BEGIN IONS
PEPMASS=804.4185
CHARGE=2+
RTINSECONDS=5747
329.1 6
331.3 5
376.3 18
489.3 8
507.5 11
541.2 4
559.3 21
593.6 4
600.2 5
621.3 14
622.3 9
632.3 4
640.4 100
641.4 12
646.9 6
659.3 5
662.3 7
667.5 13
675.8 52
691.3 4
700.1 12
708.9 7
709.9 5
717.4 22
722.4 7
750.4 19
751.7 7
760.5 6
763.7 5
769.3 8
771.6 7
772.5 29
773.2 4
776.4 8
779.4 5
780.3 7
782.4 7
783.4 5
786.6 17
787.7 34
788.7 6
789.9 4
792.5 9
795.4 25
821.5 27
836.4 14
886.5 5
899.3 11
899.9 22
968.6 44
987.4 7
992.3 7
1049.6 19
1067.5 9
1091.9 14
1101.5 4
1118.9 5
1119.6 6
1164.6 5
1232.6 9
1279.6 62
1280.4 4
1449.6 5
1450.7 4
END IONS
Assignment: TGVAPDVFAENMK[TMT6plex]
How sure: high
Modifications: a TMT 6/10/11-plex tag on K13 | Monoisotopic mass: 1606.8228 Da | Mass error: -0.2 ppm | Explained intensity: 55% | Bond coverage: 10 of 12 | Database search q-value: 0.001 | Species: Homo sapiens | Residues whose order the peaks leave open: T1-G2, P5-D6
Fragment assignments: 329.1 -> b4, 376.3 -> y1, 489.3 -> y2-H2O, 507.5 -> y2, 541.2 -> b6, 621.3 -> y3, 640.4 -> b7, 641.4 -> b7 isotope, 675.8 -> y10^2, 750.4 -> y4, 769.3 -> b8-H2O, 795.4 -> parent-H2O^2, 821.5 -> y5, 968.6 -> y6, 987.4 -> b10, 1049.6 -> y7-H2O, 1067.5 -> y7, 1101.5 -> b11, 1164.6 -> y8-H2O, 1232.6 -> b12, 1279.6 -> y9, 1449.6 -> y11, 1450.7 -> y11 isotope

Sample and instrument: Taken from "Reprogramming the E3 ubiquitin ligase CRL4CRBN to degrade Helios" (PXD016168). The biological material was derived from Homo sapiens. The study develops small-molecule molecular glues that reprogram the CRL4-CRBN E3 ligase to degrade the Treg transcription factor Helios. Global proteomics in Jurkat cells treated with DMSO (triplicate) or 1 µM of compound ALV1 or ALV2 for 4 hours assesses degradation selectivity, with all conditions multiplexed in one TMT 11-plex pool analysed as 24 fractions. Digestion was done with trypsin. Acquired on Orbitrap Fusion Lumos with CID. The fragment scans are low resolution (about ±0.5 m/z).